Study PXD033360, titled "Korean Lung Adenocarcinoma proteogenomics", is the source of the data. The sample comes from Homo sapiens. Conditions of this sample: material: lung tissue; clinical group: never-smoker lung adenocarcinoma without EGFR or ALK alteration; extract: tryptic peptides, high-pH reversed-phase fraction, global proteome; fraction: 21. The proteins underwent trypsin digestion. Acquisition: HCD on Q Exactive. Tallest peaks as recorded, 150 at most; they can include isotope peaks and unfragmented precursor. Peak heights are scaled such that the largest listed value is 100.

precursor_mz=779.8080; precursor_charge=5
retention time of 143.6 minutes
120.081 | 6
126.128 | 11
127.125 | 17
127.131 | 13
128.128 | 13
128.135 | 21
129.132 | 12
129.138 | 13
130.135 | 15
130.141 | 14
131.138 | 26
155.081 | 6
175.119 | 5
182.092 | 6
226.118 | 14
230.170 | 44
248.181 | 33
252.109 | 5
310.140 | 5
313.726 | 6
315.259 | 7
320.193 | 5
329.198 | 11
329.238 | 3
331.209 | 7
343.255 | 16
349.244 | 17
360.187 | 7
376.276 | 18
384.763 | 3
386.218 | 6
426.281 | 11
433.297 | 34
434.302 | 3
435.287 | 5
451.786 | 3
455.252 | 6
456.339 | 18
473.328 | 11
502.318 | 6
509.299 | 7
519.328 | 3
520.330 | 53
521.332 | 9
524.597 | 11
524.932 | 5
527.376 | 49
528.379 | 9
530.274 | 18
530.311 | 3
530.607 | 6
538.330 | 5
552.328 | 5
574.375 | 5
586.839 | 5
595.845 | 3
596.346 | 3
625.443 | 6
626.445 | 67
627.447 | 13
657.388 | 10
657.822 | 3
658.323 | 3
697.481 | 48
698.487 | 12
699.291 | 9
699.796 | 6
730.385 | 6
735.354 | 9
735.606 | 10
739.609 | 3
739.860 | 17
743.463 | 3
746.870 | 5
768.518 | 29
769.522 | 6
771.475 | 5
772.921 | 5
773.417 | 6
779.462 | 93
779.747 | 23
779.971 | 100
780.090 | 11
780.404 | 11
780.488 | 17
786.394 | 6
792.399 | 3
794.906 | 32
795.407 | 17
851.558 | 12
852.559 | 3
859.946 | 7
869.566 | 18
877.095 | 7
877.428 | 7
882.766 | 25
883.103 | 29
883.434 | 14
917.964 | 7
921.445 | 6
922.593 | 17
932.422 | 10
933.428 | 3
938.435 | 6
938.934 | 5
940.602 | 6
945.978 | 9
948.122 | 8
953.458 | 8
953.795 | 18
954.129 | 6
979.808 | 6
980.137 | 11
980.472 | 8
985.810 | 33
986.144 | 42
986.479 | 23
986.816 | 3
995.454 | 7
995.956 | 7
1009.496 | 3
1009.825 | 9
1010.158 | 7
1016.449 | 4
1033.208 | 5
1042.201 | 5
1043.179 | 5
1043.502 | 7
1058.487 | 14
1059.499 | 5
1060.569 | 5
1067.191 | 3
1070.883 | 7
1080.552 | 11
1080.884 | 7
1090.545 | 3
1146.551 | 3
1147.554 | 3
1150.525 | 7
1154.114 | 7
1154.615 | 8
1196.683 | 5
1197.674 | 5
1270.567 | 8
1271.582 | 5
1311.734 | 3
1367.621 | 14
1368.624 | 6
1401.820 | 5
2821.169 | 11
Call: [+229.1629]-LLAVAATAPPDAPNREEVFDERAANFENHSGK[+229.1629]
P(correct): 99%
Calculated monoisotopic mass: 3894.0066 Da
Precursor error: -0.8 ppm
Matched intensity: 56%
Backbone bonds with an ion: 17 of 31
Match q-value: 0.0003
From protein: Vinculin (VCL, P18206)
Protein positions: 608-639
Measured neutral mass: 3894.004 Da
Order not fixed by the main ion series: P10-D11, A12-D20, R22-E27
Annotated peaks: 626.445 [b4]; 520.330 [y3]; 527.376 [b3]; 697.481 [b5]; 230.170 [whole tag]; 986.144 [y24 3+ isotope]; 433.297 [y2]; 985.810 [y24 3+]; 794.906 [y12 2+]; 883.103 [y21 3+ isotope]; 768.518 [b6]; 131.138 [tag reporter]; 882.766 [y21 3+]; 986.479 [y24 3+ 2nd isotope]; 128.135 [tag reporter]; 953.795 [y23 3+ isotope]; 376.276 [y1]; 530.274 [y12 3+]; 869.566 [b7]; 456.339 [b2]; 795.407 [y12 2+ isotope]; 922.593 [b8-H2O]; 127.125 [tag reporter]; 343.255 [b1]; 130.135 [tag reporter]; 130.141 [tag reporter]; 883.434 [y21 3+ 2nd isotope]; 127.131 [tag reporter]; 128.128 [tag reporter]; 129.138 [tag reporter]; 627.447 [b4 isotope]; 851.558 [b7-H2O]; 129.132 [tag reporter]; 698.487 [b5 isotope]; 329.198 [y4 2+]; 126.128 [tag reporter]; 657.388 [y4]; 528.379 [b3 isotope]; 1009.825 [y25 3+ isotope]; 521.332 [y3 isotope]; 1154.615 [b20 2+ isotope]; 953.458 [y23 3+]; 1010.158 [y25 3+ 2nd isotope]; 1154.114 [b20 2+]; 315.259 [a1]; 530.607 [y12 3+ isotope]; 786.394 [y12-NH3 2+]; 940.602 [b8]; 954.129 [y23 3+ 2nd isotope]; 386.218 [y5 2+]; 120.081 [immonium F]; 502.318 [y3-H2O]; 769.522 [b6 isotope]; 730.385 [y11 2+]; 1043.179 [y26 3+]; 320.193 [y4-H2O 2+]; 310.140 [internal PPD]; 252.109 [internal NH]; 1042.201 [b27 3+]; 852.559 [b7-H2O isotope]; 986.816 [y24 3+ 3rd isotope]; 434.302 [y2 isotope]; 1009.496 [y25 3+]